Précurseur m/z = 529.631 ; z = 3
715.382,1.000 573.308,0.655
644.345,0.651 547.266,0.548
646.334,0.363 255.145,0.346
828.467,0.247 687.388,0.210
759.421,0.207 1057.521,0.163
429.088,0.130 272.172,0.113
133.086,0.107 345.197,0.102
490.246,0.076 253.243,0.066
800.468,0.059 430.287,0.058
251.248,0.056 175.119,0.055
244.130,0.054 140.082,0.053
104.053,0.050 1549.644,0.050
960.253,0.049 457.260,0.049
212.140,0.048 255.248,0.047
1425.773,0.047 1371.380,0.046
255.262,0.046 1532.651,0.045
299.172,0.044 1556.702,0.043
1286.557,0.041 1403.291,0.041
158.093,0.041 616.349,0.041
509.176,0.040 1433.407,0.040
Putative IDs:
1. [+229.1629]-DIDAAILVGSMPR, probability 0.99
Modified residues: a TMT 6/10/11-plex tag on the N-terminus
Chemical formula: C66[13C]4H120N17[15N]O21S
Bond coverage: 10 of 12
Precursor neutral mass: 1585.871 Da
Fragment annotation:
715.382,1.000(b5) 573.308,0.655(b3)
644.345,0.651(b4) 547.266,0.548(y5)
646.334,0.363(y6) 255.145,0.346(y2-NH3)
828.467,0.247(b6) 687.388,0.210(a5)
759.421,0.207(y7) 1057.521,0.163(?)
429.088,0.130(?) 272.172,0.113(y2)
133.086,0.107(?) 345.197,0.102(b1)
490.246,0.076(y4) 253.243,0.066(?)
800.468,0.059(a6) 430.287,0.058(a2)
251.248,0.056(?) 175.119,0.055(y1)
244.130,0.054(internal VGS) 140.082,0.053(?)
104.053,0.050(imm M) 1549.644,0.050(?)
960.253,0.049(?) 457.260,0.049(?)
212.140,0.048(?) 255.248,0.047(?)
1425.773,0.047(?) 1371.380,0.046(?)
255.262,0.046(?) 1532.651,0.045(?)
299.172,0.044(?) 1556.702,0.043(?)
1286.557,0.041(?) 1403.291,0.041(?)
158.093,0.041(y1-NH3) 616.349,0.041(a4)
509.176,0.040(?) 1433.407,0.040(?)

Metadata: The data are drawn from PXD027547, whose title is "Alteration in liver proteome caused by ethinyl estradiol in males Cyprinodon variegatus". The sample is from Cyprinodon variegatus. Sample conditions: run type: fraction series; material: liver; sex: male; TMT mix: 5 ethinyl estradiol 100 ng/L pools and 5 solvent control (DMSO) pools; time: 7 days exposure. Proteins were digested with trypsin. The peptides were measured on LTQ Orbitrap Elite.